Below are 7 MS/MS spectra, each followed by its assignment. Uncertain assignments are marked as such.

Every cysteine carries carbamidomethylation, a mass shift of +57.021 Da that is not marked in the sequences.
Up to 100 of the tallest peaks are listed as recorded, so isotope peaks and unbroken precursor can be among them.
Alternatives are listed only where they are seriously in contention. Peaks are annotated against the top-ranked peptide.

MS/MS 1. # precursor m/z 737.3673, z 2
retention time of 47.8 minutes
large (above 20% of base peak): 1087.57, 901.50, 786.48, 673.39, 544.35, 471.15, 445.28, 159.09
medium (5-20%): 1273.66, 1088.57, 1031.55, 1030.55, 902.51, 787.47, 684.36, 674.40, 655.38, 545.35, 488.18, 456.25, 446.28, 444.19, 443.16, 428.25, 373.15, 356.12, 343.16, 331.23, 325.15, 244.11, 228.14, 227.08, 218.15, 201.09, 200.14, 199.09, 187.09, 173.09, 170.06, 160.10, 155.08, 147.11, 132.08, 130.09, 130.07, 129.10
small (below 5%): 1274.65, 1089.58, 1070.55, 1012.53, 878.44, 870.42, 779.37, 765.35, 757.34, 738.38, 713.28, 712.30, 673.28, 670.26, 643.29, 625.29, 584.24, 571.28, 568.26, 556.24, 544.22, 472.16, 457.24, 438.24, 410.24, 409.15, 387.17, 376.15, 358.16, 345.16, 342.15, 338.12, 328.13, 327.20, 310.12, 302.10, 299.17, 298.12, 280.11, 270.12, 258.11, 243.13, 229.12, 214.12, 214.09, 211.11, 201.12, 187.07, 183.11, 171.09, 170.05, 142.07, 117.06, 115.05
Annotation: 159.09 -> immonium W, 1087.57 -> y(10), 673.39 -> y(6), 901.50 -> y(8), 544.35 -> y(5), 445.28 -> y(4), 786.48 -> y(7), 218.15 -> y(2), 173.09 -> a(2), 1088.57 -> y(10) 13C, 1030.55 -> y(9), 201.09 -> b(2), 244.11 -> int WG, 129.10 -> y(1)-H2O, 147.11 -> y(1), 902.51 -> y(8) 13C, 373.15 -> int EWG, 160.10 -> immonium W 13C, 444.19 -> b(4), 331.23 -> y(3), 200.14 -> y(2)-H2O, 674.40 -> y(6) 13C, 428.25 -> y(4)-NH3, 545.35 -> y(5) 13C, 655.38 -> y(6)-H2O, 343.16 -> int EVN, 1031.55 -> y(9) 13C, 787.47 -> y(7) 13C, 325.15 -> int EVN-H2O, 130.09 -> y(1)-NH3, 446.28 -> y(4) 13C, 456.25 -> int LEVN, 228.14 -> int NI, 302.10 -> int GED, 187.07 -> int GE, 358.16 -> int EDL, 214.12 -> int VN, 327.20 -> int VNI, 387.17 -> b(3), 229.12 -> int DL, 201.12 -> y(2)-NH3, 1089.58 -> y(10) 13C2, 243.13 -> int LE, 299.17 -> int NIA, 1012.53 -> y(9)-H2O, 1070.55 -> y(10)-NH3
What it could be:
* AEWGEDLEVNIAK	99%
Backbone bonds with an ion: 11 of 12

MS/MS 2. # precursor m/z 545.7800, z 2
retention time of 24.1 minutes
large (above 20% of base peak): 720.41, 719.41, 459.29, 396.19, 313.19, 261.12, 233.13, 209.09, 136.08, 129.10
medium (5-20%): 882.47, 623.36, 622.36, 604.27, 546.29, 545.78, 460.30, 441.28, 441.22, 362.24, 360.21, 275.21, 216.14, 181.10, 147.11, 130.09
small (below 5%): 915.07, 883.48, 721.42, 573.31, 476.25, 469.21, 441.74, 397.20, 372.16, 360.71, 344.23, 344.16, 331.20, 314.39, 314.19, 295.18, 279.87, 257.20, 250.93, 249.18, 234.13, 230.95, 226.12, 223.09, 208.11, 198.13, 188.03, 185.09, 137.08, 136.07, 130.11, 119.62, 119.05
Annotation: 136.08 -> immonium Y, 459.29 -> y(4), 719.41 -> y(6), 313.19 -> int PSK, 233.13 -> int PY-CO, 129.10 -> y(1)-H2O, 720.41 -> y(6) 13C, 209.09 -> b(2), 261.12 -> int PY, 460.30 -> y(4) 13C, 181.10 -> a(2), 622.36 -> y(5), 441.28 -> y(4)-H2O, 216.14 -> int SK, 546.29 -> p++ 13C, 545.78 -> p++, 882.47 -> y(7), 147.11 -> y(1), 360.21 -> y(6)++, 362.24 -> y(3), 275.21 -> y(2), 441.22 -> a(4), 130.09 -> y(1)-NH3, 623.36 -> y(5) 13C, 469.21 -> b(4), 344.16 -> a(3), 372.16 -> b(3), 476.25 -> int YPSK, 137.08 -> immonium Y 13C, 573.31 -> int PYPSK, 234.13 -> int PY-CO 13C, 314.19 -> int PSK 13C, 360.71 -> y(6)++ 13C, 295.18 -> int PSK-H2O, 344.23 -> y(3)-H2O, 721.42 -> y(6) 13C2, 441.74 -> y(7)++, 257.20 -> y(2)-H2O, 185.09 -> int PS, 198.13 -> int SK-H2O, 130.11 -> y(1)-H2O 13C
What it could be:
* [Gln->pyro-Glu]-QPYPYPSKK	90%
Backbone bonds with an ion: 7 of 8

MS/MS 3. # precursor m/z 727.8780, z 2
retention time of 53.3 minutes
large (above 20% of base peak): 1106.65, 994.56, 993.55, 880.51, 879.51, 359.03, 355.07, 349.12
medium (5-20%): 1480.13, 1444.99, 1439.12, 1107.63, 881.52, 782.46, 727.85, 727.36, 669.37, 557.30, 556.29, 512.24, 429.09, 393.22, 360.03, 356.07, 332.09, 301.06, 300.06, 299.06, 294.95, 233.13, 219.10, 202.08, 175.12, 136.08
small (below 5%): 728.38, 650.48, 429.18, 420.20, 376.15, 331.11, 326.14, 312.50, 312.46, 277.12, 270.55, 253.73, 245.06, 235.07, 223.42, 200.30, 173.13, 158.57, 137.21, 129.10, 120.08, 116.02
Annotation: 879.51 -> y(7), 993.55 -> y(8), 349.12 -> b(3), 880.51 -> y(7) 13C, 1106.65 -> y(9), 994.56 -> y(8) 13C, 556.29 -> y(4), 136.08 -> immonium Y, 881.52 -> y(7) 13C2, 782.46 -> y(6), 557.30 -> y(4) 13C, 669.37 -> y(5), 175.12 -> y(1), 202.08 -> b(2), 393.22 -> y(3), 332.09 -> b(3)-NH3, 331.11 -> b(3)-H2O, 235.07 -> int SM[Oxidation], 120.08 -> immonium F
What it could be:
* NSM[Oxidation]INPIIYAFR	99%
Backbone bonds with an ion: 9 of 11

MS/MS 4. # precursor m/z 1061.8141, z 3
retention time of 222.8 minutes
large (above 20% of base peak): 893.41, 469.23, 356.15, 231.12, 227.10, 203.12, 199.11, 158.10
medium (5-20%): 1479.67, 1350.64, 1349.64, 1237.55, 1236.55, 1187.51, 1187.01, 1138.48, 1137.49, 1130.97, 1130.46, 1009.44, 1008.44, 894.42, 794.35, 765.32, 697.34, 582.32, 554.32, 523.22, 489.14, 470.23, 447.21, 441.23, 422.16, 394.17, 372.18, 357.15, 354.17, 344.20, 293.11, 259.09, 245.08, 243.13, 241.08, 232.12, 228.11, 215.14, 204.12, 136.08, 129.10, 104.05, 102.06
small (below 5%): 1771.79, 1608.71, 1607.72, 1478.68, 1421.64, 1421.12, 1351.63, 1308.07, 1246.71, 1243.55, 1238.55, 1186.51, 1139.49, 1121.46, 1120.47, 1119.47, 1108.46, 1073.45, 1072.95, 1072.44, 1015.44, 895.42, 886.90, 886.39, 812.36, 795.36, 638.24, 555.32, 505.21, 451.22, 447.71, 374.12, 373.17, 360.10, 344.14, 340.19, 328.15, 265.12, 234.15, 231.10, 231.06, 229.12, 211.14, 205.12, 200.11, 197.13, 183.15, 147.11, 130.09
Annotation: 203.12 -> a(2), 231.12 -> b(2), 356.15 -> int PEE, 227.10 -> int PE, 199.11 -> int PE-CO, 469.23 -> int LPEE, 893.41 -> y(7), 136.08 -> immonium Y, 1236.55 -> y(10), 259.09 -> int EE, 1137.49 -> y(9), 1237.55 -> y(10) 13C, 894.42 -> y(7) 13C, 204.12 -> a(2) 13C, 104.05 -> immonium M, 357.15 -> int PEE 13C, 1187.01 -> y(19)++ 13C, 1138.48 -> y(9) 13C, 1008.44 -> y(8), 232.12 -> b(2) 13C, 470.23 -> int LPEE 13C, 1350.64 -> y(11) 13C, 1349.64 -> y(11), 102.06 -> immonium E, 372.18 -> int EEL, 241.08 -> int EE-H2O, 129.10 -> y(1)-H2O, 794.35 -> y(6), 422.16 -> int EEY, 245.08 -> int DE, 293.11 -> int EY, 582.32 -> int PEELL, 394.17 -> y(3), 489.14 -> int DDEE, 697.34 -> int PEELLD, 354.17 -> int EEL-H2O, 243.13 -> int EL, 1187.51 -> y(19)++ 13C2, 344.20 -> b(3), 215.14 -> int EL-CO, 447.21 -> y(7)++, 523.22 -> y(4), 1009.44 -> y(8) 13C, 228.11 -> int PE 13C, 360.10 -> int DDE, 1072.95 -> y(17)++ 13C, 231.06 -> int DD, 374.12 -> int DEE, 234.15 -> y(2), 211.14 -> int LP, 1478.68 -> y(12), 344.14 -> int LDD, 147.11 -> y(1), 895.42 -> y(7) 13C2, 1073.45 -> y(17)++ 13C2, 1186.51 -> y(19)++, 183.15 -> int LP-CO, 1238.55 -> y(10) 13C2, 1119.47 -> y(9)-H2O, 340.19 -> int LPE, 1607.72 -> y(13), 505.21 -> y(4)-H2O, 1072.44 -> y(17)++, 229.12 -> int LD, 1139.49 -> y(9) 13C2, 447.71 -> y(7)++ 13C, 638.24 -> y(5), 265.12 -> int EY-CO, 1121.46 -> y(18)-NH3++, 1120.47 -> y(9)-H2O 13C, 130.09 -> y(1)-NH3, 200.11 -> int PE-CO 13C, 795.36 -> y(13)-H2O++, 231.10 -> int EE-CO
What it could be:
* MVLPEELLDDEEYEEIVEDVRDECSK	99%
Backbone bonds with an ion: 17 of 25

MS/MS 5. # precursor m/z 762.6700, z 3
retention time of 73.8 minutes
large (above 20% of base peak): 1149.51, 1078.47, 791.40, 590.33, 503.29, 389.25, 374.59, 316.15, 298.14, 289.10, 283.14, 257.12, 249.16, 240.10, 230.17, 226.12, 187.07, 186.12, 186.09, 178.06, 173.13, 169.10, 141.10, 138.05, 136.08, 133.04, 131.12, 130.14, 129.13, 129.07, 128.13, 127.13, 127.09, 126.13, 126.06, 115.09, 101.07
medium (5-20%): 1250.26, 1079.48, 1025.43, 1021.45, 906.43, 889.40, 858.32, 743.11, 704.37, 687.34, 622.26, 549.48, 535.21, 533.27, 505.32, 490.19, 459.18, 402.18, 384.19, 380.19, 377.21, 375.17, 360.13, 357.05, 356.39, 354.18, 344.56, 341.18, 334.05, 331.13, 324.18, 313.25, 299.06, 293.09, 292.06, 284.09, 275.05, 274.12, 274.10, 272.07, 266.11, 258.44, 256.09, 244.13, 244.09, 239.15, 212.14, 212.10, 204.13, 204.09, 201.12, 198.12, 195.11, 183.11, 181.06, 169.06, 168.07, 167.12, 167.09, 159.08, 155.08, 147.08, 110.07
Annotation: 133.04 -> immonium C(cam), 389.25 -> y(3), 173.13 -> a(2), 136.08 -> immonium Y, 298.14 -> b(3)-H2O, 1078.47 -> y(10), 101.07 -> immonium Q, 590.33 -> y(5), 316.15 -> b(3), 257.12 -> int QAG, 1149.51 -> y(11), 503.29 -> y(4), 791.40 -> y(7), 906.43 -> y(8), 244.09 -> int DAG, 704.37 -> y(6), 183.11 -> b(2)-H2O, 360.13 -> int CQA, 889.40 -> y(8)-NH3, 244.13 -> y(2)-NH3, 402.18 -> int LCQ, 274.10 -> int SDA, 1079.48 -> y(10) 13C, 1021.45 -> y(9), 687.34 -> y(6)-NH3, 201.12 -> b(2), 331.13 -> int SDAG, 256.09 -> int SDA-H2O
What it could be:
* LSDAGQ[Deamidated]YLCQAGDDSNSNKKN	45%
* LSDAGQYLCQ[Deamidated]AGDDSNSNKKN	40%
* LSDAGQYLCQAGDDSNSNKKN at M+1	15%

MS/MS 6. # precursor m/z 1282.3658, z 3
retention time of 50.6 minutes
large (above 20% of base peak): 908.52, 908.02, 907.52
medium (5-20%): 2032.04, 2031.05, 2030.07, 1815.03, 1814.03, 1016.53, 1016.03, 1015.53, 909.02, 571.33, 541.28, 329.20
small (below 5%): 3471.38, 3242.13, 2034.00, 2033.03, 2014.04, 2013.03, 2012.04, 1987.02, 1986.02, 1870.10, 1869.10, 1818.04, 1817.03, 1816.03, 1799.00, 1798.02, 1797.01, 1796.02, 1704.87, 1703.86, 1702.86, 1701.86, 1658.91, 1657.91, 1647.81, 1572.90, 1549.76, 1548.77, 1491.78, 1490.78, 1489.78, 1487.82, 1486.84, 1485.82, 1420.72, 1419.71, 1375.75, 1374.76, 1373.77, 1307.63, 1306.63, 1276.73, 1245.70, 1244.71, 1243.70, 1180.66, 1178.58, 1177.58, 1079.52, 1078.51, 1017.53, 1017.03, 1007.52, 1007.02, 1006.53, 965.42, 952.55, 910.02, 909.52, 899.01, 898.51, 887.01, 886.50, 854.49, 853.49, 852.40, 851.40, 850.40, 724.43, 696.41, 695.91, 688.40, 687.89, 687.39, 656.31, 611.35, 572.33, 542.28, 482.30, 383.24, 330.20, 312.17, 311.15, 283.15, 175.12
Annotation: 2030.07 -> y(19), 1016.03 -> y(19)++ 13C, 329.20 -> y(3), 1015.53 -> y(19)++, 1016.53 -> y(19)++ 13C2, 541.28 -> y(5), 850.40 -> y(8), 1017.03 -> y(19)++ 13C3, 542.28 -> y(5) 13C, 851.40 -> y(8) 13C, 330.20 -> y(3) 13C, 383.24 -> int TPLA, 175.12 -> y(1), 1078.51 -> y(10), 1306.63 -> y(12), 1177.58 -> y(11), 2013.03 -> y(19)-NH3, 656.31 -> y(6), 965.42 -> y(9), 1178.58 -> y(11) 13C, 1007.02 -> y(19)-H2O++ 13C, 1548.77 -> y(14), 1549.76 -> y(14) 13C, 1307.63 -> y(12) 13C, 1006.53 -> y(19)-H2O++, 2012.04 -> y(19)-H2O, 1079.52 -> y(10) 13C, 312.17 -> y(3)-NH3, 852.40 -> y(8) 13C2, 1007.52 -> y(19)-H2O++ 13C2, 1419.71 -> y(13), 1276.73 -> p-NH3+++, 2014.04 -> y(19)-NH3 13C, 1420.72 -> y(13) 13C
What it could be:
* EPEKPLVRLVKRDVRTPLAVELEVLDGHDPDPGR	60%

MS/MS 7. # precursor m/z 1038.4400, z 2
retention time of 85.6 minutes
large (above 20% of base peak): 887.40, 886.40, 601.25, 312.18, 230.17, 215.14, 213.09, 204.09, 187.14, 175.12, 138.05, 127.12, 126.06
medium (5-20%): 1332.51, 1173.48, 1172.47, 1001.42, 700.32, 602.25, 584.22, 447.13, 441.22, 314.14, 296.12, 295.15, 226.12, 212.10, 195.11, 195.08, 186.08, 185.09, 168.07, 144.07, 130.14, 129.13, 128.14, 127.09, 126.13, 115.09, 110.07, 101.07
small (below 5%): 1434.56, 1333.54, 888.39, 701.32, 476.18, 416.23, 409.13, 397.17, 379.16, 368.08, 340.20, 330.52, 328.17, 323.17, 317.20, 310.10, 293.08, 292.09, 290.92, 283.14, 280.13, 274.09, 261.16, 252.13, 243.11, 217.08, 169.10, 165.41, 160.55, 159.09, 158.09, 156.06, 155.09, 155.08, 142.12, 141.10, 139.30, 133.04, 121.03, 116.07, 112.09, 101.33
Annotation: 187.14 -> a(2), 175.12 -> y(1), 886.40 -> y(6), 312.18 -> y(2), 601.25 -> y(4), 213.09 -> int PD, 215.14 -> b(2), 887.40 -> y(6) 13C, 700.32 -> y(5), 185.09 -> int PD-CO, 110.07 -> immonium H, 296.12 -> int PDT-H2O, 1001.42 -> y(7), 314.14 -> int PDT, 212.10 -> int NP, 584.22 -> y(4)-NH3, 295.15 -> y(2)-NH3, 447.13 -> int CGND, 441.22 -> y(3), 1332.51 -> y(10), 701.32 -> y(5) 13C, 133.04 -> immonium C(cam), 158.09 -> y(1)-NH3, 217.08 -> int DT, 112.09 -> immonium R-NH3, 159.09 -> immonium W
What it could be:
* TINPDTTCGNDWVCEHR at M+1	90%
Backbone bonds with an ion: 9 of 16

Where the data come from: Species: Homo sapiens. Fragmentation: HCD.